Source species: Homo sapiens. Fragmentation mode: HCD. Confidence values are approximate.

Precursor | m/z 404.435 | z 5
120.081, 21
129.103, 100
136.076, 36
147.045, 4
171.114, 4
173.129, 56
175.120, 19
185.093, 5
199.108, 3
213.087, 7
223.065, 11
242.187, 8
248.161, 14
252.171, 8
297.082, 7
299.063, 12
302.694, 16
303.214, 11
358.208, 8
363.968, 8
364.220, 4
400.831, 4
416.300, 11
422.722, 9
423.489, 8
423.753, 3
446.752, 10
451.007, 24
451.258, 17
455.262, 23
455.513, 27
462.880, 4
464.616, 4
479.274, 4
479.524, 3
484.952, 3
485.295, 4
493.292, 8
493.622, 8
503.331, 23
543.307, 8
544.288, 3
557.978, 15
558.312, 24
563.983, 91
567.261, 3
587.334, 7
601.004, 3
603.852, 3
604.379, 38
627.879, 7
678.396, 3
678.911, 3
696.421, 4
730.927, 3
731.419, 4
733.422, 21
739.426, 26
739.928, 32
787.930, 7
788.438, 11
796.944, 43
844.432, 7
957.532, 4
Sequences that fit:
  SLKPDSLRFQLETSLKR [99%]
Calculated monoisotopic mass: 2017.1320 Da
Explained intensity: 52%
Residues whose order the peaks leave open: S1-K3, S6-Q10
Fragment assignments:
120.081, 21 (immonium F)
129.103, 100 (unknown)
136.076, 36 (unknown)
147.045, 4 (unknown)
171.114, 4 (unknown)
173.129, 56 (a2)
175.120, 19 (y1)
185.093, 5 (int. PD-CO)
199.108, 3 (unknown)
213.087, 7 (int. PD)
223.065, 11 (unknown)
242.187, 8 (int. LK)
248.161, 14 (unknown)
252.171, 8 (y4^2+)
297.082, 7 (unknown)
299.063, 12 (unknown)
302.694, 16 (y5^2+)
303.214, 11 (y2)
358.208, 8 (y6-H2O^2+)
363.968, 8 (unknown)
364.220, 4 (unknown)
400.831, 4 (prec-H2O^5+)
416.300, 11 (y3)
422.722, 9 (unknown)
423.489, 8 (unknown)
423.753, 3 (y7^2+)
446.752, 10 (unknown)
451.007, 24 (unknown)
451.258, 17 (unknown)
455.262, 23 (unknown)
455.513, 27 (unknown)
462.880, 4 (unknown)
464.616, 4 (unknown)
479.274, 4 (y8-NH3^2+)
479.524, 3 (unknown)
484.952, 3 (unknown)
485.295, 4 (unknown)
493.292, 8 (y12^3+)
493.622, 8 (y12^3+ 13C)
503.331, 23 (y4)
543.307, 8 (unknown)
544.288, 3 (unknown)
557.978, 15 (unknown)
558.312, 24 (unknown)
563.983, 91 (y14^3+)
567.261, 3 (unknown)
587.334, 7 (unknown)
601.004, 3 (unknown)
603.852, 3 (unknown)
604.379, 38 (y5)
627.879, 7 (unknown)
678.396, 3 (unknown)
678.911, 3 (unknown)
696.421, 4 (unknown)
730.927, 3 (unknown)
731.419, 4 (unknown)
733.422, 21 (y6)
739.426, 26 (y12^2+)
739.928, 32 (y12^2+ 13C)
787.930, 7 (unknown)
788.438, 11 (y13-NH3^2+)
796.944, 43 (y13^2+)
844.432, 7 (unknown)
957.532, 4 (y8-NH3)